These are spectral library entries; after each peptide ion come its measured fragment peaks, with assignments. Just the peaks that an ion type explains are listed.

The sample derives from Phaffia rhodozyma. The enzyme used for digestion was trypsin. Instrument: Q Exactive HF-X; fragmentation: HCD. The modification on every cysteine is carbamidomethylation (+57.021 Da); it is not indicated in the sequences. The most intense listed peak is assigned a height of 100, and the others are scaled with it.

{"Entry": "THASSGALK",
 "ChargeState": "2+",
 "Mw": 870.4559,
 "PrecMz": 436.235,
 "Mz": [110.0715, 129.1022, 130.0863, 147.1126, 211.1190, 221.1031, 239.1137, 260.1971, 310.1503, 385.7113, 475.2870, 541.2349, 562.3187, 594.2615, 612.2735, 633.3561],
 "ab": [45, 53, 27, 43, 11, 8, 100, 18, 19, 47, 8, 7, 23, 9, 18, 87],
 "annotation": ["imm H", "y1-18", "y1-17", "y1", "a2", "b2-18", "b2", "y2", "b3", "y8^2", "y5", "b6", "y6", "b7-18", "b7", "y7"]}
Confidence: 0.99

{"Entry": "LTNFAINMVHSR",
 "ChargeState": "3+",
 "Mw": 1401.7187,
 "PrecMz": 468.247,
 "Mz": [110.0714, 120.0808, 175.1188, 187.1440, 191.1179, 197.1283, 215.1392, 216.0976, 219.1124, 228.1333, 234.1235, 262.1185, 262.1511, 311.1700, 315.1622, 333.1545, 363.1653, 372.1836, 399.2092, 428.7263, 464.2469, 498.2771, 537.7786, 594.8011, 629.3189, 743.3609, 856.4461, 927.4805, 1074.5463],
 "ab": [30, 69, 19, 73, 15, 18, 41, 45, 30, 10, 62, 44, 30, 10, 10, 37, 18, 18, 61, 23, 29, 40, 21, 11, 37, 100, 62, 49, 11],
 "annotation": ["imm H", "imm F", "y1", "a2", "FA-28 internal", "b2-18", "b2", "TN internal", "FA internal", "IN internal", "NF-28 internal", "NF internal", "y2", "b3-18", "y5^2", "NFA internal", "TNF internal", "y6^2", "y3", "y7^2", "y8^2", "y4", "y9^2", "y10^2", "y5", "y6", "y7", "y8", "y9"]}
Confidence: 0.99